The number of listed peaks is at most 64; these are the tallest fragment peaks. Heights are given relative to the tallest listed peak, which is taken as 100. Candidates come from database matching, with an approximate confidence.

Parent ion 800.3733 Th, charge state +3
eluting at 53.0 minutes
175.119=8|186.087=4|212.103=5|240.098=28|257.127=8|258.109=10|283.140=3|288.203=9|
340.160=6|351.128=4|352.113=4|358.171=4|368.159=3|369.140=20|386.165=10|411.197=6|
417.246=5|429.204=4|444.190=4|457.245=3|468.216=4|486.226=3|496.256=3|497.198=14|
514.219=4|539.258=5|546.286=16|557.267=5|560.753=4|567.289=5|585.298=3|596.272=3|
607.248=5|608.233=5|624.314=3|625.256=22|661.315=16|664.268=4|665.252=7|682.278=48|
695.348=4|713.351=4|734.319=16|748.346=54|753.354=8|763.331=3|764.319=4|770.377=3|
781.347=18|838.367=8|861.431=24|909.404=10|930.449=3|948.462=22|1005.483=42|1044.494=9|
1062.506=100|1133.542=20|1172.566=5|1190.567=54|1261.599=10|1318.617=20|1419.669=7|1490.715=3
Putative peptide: [-17.0265]-QQEQQGVGAATGAGAGGSLSDEELR (99%)
Modified residues: cyclisation to pyroglutamate on the N-terminus; Share of listed intensity explained: 86%; Cleavages seen: 23 of 24; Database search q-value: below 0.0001; Source protein: Uncharacterized protein (SMACR_02808, A0A8S8ZZA8); Protein positions: 190-214; Taxon: Sordaria macrospora; Residues whose order the peaks leave open: Q1-Q2
Interpreted peaks:
y1	175.12
internal-QG	186.09
a2	212.10
b2	240.10
internal-QE	258.11
y2	288.20
b3-18	351.13
b3-17	352.11
internal-QEQ-18	368.16
b3	369.14
internal-QEQ	386.17
y3	417.25
b4	497.20
y4	546.29
b5-18	607.25
b5-17	608.23
b5	625.26
y5	661.32
b6-18	664.27
b6-17	665.25
b6	682.28
y6	748.35
a7	753.35
b7-18	763.33
b7-17	764.32
b7	781.35
b8	838.37
y7	861.43
b9	909.40
y8-18	930.45
y8	948.46
y9	1005.48
y10-18	1044.49
y10	1062.51
y11	1133.54
y12	1190.57
y13	1261.60
y14	1318.62
y15	1419.67
y16	1490.72

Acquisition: The analysed material came from Sordaria macrospora. Sample conditions: strain: R19027 (wild type); genotype: wild type; genome: PRJNA391581; material: mycelium; time: 7 days; medium: BMM liquid medium; method: trypsin digestion, pH 8. Protease used: trypsin.